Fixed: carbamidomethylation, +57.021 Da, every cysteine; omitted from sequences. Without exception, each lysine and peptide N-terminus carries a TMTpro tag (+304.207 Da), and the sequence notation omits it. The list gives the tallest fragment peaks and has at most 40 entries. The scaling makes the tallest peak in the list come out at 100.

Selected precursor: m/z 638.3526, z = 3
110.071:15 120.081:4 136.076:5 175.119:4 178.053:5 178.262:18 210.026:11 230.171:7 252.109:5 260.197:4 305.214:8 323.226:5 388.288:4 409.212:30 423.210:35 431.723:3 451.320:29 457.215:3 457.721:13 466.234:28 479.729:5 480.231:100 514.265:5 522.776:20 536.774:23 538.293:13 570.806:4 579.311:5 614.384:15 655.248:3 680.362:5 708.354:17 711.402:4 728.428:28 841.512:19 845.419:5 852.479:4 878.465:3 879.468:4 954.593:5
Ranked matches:
* Q[-17.0265]YEHNIINYK (medium, 75%)
Precursor neutral mass: 1912.036 Da
Ion assignments: y1 at 451.32; y2 at 614.38; y3 at 728.43; y4 at 841.51; y5 at 954.59; b2 at 579.31; b3 at 708.35; b4 at 845.42; b4(2+) at 423.21; b5(2+) at 480.23; b6(2+) at 536.77; y3-NH3 at 711.40; a3 at 680.36; HN internal at 252.11; imm(H) at 110.07; imm(Y) at 136.08; whole tag at 305.21

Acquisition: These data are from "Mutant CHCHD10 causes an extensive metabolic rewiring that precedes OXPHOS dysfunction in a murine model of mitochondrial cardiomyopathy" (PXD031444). Taxon: Mus musculus. The sample: material: heart. Digested with trypsin. The instrument in this experiment was Orbitrap Fusion Lumos; ions were fragmented by HCD.